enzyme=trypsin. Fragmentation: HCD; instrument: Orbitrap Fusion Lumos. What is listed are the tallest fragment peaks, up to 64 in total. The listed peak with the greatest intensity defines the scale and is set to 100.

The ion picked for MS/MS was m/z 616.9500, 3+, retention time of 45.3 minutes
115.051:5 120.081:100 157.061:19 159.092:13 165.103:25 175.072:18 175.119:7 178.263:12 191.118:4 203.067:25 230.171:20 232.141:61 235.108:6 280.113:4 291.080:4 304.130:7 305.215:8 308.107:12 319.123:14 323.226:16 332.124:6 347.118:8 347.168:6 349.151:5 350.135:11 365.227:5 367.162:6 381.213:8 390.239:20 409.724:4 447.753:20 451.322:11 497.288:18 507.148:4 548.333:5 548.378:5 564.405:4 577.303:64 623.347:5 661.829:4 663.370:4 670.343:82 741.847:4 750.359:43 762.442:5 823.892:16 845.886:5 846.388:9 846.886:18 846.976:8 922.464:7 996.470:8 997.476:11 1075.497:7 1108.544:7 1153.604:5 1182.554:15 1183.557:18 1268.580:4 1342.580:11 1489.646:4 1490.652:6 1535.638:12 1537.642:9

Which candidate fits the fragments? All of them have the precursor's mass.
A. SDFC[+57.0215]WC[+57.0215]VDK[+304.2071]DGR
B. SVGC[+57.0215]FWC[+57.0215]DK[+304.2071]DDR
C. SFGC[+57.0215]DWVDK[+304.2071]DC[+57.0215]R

A, SDFC[+57.0215]WC[+57.0215]VDK[+304.2071]DGR. Matched b and y ions by option: 13 for A, 1 for B and 2 for C.

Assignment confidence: very high
Peak identities: 175.119 [y1]; 232.141 [y2]; 347.168 [y3]; 390.239 [y4^2]; 447.753 [y5^2]; 497.288 [y6^2]; 1153.604 [y7]; 577.303 [y7^2]; 670.343 [y8^2]; 750.359 [y9^2]; 823.892 [y10^2]; 203.067 [b2]; 350.135 [b3]; 762.442 [y4-NH3]; 661.829 [y8-NH3^2]; 741.847 [y9-NH3^2]; 332.124 [b3-H2O]; 175.072 [a2]; 280.113 [int(FC[+57.0215]-CO)]; 308.107 [int(FC[+57.0215])]; 319.123 [int(C[+57.0215]W-CO)]; 347.118 [int(C[+57.0215]W)]; 507.148 [int(C[+57.0215]WC[+57.0215])]; 120.081 [imm. F]; 159.092 [imm. W]; 305.215 [tag ion]